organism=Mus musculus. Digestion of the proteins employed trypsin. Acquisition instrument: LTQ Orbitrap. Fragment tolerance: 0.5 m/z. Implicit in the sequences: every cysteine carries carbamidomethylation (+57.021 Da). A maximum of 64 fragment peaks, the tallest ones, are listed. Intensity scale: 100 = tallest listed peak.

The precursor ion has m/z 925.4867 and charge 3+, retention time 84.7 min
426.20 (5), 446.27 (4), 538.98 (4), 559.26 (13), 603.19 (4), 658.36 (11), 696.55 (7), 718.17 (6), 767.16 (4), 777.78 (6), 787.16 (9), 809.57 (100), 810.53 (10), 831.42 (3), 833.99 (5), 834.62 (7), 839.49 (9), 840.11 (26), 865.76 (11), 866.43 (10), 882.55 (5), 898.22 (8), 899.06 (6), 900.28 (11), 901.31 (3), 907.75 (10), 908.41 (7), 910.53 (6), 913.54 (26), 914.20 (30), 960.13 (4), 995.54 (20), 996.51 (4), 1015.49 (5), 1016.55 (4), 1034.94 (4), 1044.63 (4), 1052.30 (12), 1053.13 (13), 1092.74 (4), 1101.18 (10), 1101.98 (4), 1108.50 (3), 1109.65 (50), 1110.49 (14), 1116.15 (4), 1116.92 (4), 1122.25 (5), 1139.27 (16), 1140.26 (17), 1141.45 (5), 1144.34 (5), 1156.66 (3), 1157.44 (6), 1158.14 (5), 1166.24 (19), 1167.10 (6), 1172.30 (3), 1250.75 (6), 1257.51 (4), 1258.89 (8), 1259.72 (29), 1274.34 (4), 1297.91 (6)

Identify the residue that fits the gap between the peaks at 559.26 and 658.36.
That is a gap of 99.10, so it matches valine (V) (residue mass 99.07).

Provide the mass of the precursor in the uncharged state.
2773.438 Da, the result of (m/z minus 1.00728) times 3.

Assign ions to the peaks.
ion	m/z
y3	446.27
y4	559.26
y5	658.36
y6	787.16
y7	900.28
y8	1015.49
y9	1144.34
y10	1257.51
y13 2+	809.57
y14 2+	866.43
y16 2+	995.54
y17 2+	1052.30
y18 2+	1109.65
y19 2+	1166.24
y20 2+	1258.89
b9	1157.44
b18 2+	1108.50
b6-H2O	767.16
b7-H2O	898.22
b9-H2O	1139.27
b9-NH3	1140.26
y7 13C	901.31
b9-NH3 13C	1141.45

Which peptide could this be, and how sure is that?
EQWLNNMQIPEK[Label:13C(6)]LEDLEVIQHR[Label:13C(6)], probability 99%